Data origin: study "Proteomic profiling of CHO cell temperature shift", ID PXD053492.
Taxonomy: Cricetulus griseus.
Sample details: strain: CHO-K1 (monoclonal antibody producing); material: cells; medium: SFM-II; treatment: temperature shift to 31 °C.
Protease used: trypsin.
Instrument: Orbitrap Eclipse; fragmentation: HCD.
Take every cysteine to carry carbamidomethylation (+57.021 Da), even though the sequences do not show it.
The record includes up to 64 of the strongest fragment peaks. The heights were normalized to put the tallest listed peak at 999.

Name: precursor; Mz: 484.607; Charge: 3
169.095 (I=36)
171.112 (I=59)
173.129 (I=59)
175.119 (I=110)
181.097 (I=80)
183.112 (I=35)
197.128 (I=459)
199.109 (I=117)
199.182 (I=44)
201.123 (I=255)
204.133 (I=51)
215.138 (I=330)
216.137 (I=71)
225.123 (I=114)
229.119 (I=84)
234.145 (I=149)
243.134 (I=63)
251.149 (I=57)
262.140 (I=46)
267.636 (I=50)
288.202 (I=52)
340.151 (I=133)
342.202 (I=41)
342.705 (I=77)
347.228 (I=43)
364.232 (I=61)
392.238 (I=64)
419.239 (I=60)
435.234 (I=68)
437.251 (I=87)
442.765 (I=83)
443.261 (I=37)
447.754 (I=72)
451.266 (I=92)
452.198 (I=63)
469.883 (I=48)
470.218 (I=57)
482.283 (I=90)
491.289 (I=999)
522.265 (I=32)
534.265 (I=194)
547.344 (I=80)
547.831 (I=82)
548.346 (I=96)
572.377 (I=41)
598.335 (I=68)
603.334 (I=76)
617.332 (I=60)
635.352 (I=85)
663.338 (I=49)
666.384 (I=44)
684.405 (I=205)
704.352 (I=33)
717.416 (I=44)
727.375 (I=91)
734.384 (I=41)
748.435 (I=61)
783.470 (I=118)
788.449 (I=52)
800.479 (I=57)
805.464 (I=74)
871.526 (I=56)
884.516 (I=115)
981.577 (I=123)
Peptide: ELDLPTVHSIISK (99%)
PTMs: none; Chemical formula: C65H110N16O21; Explained intensity: 62%; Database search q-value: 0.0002; Measured neutral mass: 1450.799 Da; Peptide ends: one end was not made by the enzyme; Stretches of unproven order: E1-L2, S9-I10, S12-K13
Explained peaks: [(234.145, "y2 +SK"), (347.228, "y3 +I"), (547.344, "y5 +SI"), (684.405, "y6 +H"), (342.705, "y6^2"), (783.470, "y7 +V"), (392.238, "y7^2"), (884.516, "y8 +T"), (442.765, "y8^2"), (981.577, "y9 +P"), (491.289, "y9^2"), (547.831, "y10^2 +L"), (243.134, "b2 +EL"), (216.137, "y2-H2O"), (482.283, "y9-H2O^2"), (225.123, "b2-H2O"), (340.151, "b3-H2O"), (215.138, "a2"), (171.112, "PT-CO internal"), (173.129, "TV-CO internal"), (181.097, "PT-H2O internal"), (183.112, "TV-H2O internal"), (199.109, "PT internal"), (201.123, "TV internal"), (229.119, "LD internal"), (342.202, "LDL internal"), (435.234, "PTVH internal"), (437.251, "VHSI internal"), (451.266, "HSII internal"), (522.265, "PTVHS internal"), (635.352, "PTVHSI internal")]